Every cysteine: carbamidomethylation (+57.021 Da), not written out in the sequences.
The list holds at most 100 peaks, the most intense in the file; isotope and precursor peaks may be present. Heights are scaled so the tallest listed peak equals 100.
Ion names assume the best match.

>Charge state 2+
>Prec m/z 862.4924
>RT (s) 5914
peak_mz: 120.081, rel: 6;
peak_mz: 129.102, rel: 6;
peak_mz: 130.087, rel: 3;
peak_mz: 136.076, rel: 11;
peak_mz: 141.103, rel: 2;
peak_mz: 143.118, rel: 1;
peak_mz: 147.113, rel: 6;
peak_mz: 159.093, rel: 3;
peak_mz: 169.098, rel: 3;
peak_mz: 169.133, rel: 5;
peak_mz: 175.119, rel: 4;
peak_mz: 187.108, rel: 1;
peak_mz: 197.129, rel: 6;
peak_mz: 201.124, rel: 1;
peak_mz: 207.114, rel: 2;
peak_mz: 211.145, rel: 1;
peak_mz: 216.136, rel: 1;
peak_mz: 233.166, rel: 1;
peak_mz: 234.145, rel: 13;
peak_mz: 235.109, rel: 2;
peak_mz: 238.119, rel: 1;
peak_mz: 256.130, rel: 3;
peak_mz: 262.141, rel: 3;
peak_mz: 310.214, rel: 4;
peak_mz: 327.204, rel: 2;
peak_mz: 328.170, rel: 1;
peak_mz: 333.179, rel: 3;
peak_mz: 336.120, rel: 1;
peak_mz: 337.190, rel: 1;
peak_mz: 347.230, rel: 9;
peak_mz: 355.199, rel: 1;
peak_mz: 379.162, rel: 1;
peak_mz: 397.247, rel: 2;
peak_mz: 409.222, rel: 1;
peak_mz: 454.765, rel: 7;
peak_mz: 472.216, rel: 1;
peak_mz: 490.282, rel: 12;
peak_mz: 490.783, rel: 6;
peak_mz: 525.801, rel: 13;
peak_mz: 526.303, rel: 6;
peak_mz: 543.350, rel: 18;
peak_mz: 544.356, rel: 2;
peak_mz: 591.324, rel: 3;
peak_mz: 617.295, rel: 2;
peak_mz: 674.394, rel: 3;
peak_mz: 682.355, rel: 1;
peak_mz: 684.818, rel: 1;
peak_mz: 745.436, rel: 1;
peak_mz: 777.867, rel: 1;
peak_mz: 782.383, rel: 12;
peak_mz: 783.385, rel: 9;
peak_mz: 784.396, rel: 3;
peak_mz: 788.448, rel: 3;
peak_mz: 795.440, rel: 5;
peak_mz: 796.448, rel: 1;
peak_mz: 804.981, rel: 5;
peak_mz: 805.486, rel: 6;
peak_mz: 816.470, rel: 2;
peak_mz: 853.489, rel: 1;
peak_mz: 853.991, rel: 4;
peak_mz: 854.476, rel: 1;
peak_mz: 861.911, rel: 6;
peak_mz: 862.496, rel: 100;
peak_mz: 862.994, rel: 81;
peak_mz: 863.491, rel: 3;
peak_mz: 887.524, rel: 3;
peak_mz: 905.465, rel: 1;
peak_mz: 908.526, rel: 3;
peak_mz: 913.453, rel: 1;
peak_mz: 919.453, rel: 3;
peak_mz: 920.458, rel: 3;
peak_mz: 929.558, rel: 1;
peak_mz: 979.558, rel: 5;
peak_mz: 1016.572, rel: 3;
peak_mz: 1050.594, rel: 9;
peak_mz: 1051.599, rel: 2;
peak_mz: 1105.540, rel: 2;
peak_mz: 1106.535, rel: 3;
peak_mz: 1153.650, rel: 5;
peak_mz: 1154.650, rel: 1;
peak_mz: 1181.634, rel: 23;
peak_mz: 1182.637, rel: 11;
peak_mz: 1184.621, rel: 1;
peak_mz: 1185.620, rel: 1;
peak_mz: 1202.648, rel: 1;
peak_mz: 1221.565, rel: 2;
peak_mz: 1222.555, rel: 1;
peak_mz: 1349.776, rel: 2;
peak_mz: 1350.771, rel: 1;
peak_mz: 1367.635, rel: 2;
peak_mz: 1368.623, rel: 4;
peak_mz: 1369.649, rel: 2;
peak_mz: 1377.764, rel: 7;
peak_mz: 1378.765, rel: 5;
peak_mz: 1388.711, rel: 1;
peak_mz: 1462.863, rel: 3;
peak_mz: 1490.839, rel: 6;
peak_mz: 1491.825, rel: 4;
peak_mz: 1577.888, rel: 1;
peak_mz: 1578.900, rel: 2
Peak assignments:
147.113 y1 +K
234.145 y2 +S
347.230 y3 +L
543.350 y5 +PV
674.394 y6 +M
745.436 y7 +A
816.470 y8 +A
929.558 y9 +L
804.981 y15²⁺
472.216 b4
682.355 b6 +PL
795.440 b7 +I
908.526 b8 +L
454.765 b8²⁺
979.558 b9 +A
490.282 b9²⁺
1050.594 b10 +A
525.801 b10²⁺
1181.634 b11 +M
591.324 b11²⁺
1377.764 b13 +PV
1490.839 b14 +L
1577.888 b15 +S
129.102 y1-H2O
130.087 y1-NH3
216.136 y2-H2O
1153.650 a11
853.489 precursor-H2O²⁺
853.991 precursor-NH3²⁺
862.496 precursor²⁺
141.103 int. AP-CO
169.098 int. AP
169.133 int. PV-CO
197.129 int. PV
201.124 int. LS
211.145 int. PL
310.214 int. PVL
328.170 int. MPV
397.247 int. PVLS
490.783 b9²⁺ 13C
526.303 b10²⁺ 13C
544.356 y5 13C
796.448 b7 13C
805.486 y15²⁺ 13C
862.994 precursor²⁺ 13C
863.491 precursor²⁺ 13C2
1051.599 b10 13C
1154.650 a11 13C
1182.637 b11 13C
1378.765 b13 13C
1578.900 b15 13C
Top hit: DREAPLILAAMPVLSK (prob. 0.99)
PTMs: none
Mass error: +0.0 ppm
Intensity explained: 76%
Backbone bonds with an ion: 11 of 15
Observed mass: 1722.970 Da

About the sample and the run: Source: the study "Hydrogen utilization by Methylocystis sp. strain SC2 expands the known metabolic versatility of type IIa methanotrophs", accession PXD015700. The sample under study is from Methylocystis hydrogenophila. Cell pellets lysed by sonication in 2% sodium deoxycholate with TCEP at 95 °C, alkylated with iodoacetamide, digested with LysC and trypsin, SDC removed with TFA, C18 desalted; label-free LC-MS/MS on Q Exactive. Recorded for this sample: strain: SC2; material: cells. Protease used: trypsin. MS/MS acquired on Q Exactive.